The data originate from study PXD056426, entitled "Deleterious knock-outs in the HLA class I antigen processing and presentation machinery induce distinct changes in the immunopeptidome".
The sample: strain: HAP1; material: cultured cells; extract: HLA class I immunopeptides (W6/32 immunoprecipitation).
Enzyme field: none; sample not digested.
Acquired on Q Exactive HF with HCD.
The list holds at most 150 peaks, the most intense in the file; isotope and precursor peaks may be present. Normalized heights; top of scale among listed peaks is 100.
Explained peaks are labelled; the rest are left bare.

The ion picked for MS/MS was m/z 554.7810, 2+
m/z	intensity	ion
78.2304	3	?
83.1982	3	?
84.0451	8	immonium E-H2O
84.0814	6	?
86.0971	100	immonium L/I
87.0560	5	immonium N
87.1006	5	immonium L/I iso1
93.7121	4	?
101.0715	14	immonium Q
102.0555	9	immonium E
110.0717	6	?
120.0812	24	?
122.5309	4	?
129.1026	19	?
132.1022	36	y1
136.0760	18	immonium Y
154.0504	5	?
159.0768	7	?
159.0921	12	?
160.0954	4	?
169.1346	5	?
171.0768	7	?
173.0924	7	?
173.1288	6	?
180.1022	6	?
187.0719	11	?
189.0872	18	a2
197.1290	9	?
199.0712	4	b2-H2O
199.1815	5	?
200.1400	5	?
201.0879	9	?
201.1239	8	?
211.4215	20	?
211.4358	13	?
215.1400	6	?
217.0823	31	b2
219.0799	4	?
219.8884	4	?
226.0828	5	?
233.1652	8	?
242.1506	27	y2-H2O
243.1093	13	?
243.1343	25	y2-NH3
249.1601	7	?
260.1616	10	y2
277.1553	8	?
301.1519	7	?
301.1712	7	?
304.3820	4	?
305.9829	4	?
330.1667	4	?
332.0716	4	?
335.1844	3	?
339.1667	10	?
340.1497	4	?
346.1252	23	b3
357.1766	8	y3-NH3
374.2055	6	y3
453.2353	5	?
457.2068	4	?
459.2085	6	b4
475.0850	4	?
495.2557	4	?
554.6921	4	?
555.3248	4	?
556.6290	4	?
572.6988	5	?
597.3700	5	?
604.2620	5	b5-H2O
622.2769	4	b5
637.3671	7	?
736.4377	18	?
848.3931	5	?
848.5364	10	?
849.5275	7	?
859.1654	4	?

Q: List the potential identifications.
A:
1. SEEIYINQL	0.99

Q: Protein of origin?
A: Active breakpoint cluster region-related protein (ABR, Q12979), residues 102 to 110.

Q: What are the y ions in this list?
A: y1, y2 and y3.

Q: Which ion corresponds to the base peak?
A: Peak at m/z 86.0971, assigned immonium L/I: the immonium ion of leucine or isoleucine.

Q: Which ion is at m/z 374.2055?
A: The peak at m/z 374.2055 comes from y3, that is, the last 3 residues (NQL), charge 1+.